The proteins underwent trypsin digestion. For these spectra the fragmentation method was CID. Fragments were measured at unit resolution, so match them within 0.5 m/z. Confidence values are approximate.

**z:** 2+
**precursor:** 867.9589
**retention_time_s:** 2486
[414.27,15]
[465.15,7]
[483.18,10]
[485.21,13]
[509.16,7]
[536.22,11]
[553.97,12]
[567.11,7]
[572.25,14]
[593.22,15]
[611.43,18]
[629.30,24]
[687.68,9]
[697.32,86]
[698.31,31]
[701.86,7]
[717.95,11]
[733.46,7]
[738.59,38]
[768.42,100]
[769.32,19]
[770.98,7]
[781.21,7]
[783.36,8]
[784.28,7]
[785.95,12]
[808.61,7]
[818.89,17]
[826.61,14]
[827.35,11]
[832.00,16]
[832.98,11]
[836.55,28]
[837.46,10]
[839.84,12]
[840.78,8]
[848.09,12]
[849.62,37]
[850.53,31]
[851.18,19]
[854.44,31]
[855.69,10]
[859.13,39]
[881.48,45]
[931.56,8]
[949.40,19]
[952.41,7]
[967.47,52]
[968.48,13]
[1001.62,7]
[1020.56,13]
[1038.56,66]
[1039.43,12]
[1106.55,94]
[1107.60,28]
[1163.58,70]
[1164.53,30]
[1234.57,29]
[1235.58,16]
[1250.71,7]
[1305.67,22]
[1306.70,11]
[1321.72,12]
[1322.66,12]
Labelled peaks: 414.27 -> y_4 | 485.21 -> y_5 +A | 697.32 -> y_7 +PD | 768.42 -> y_8 +A | 881.48 -> y_9 +I | 952.41 -> y_10 +A | 1106.55 -> y_12 +PG | 553.97 -> y_12++ | 1163.58 -> y_13 +G | 1234.57 -> y_14 +A | 1305.67 -> y_15 +A | 738.59 -> y_17++ +AV | 572.25 -> b_7 | 629.30 -> b_8 +G | 783.36 -> b_10 +PG | 854.44 -> b_11 +A | 967.47 -> b_12 +I | 1038.56 -> b_13 +A | 1250.71 -> b_15 +PD | 1321.72 -> b_16 +A | 483.18 -> b_6-H2O | 949.40 -> b_12-H2O | 1020.56 -> b_13-H2O | 859.13 -> prec-H2O++ | 698.31 -> y_7 M+1 | 769.32 -> y_8 M+1 | 968.48 -> b_12 M+1 | 1039.43 -> b_13 M+1 | 1107.60 -> y_12 M+1 | 1164.53 -> y_13 M+1 | 1235.58 -> y_14 M+1 | 1306.70 -> y_15 M+1 | 1322.66 -> b_16 M+1
Ranked matches:
  ASTAVAAGPGAIAPDAPAAR - secure
Modifications: none
Formula: C74H123N23O25
Theoretical neutral mass: 1733.9060 Da
Precursor mass error: -1.6 ppm
Backbone bonds with an ion: 11 of 19
Stretches of unproven order: A1-T3, A4-V5, P9-G10, P14-D15, P17-R20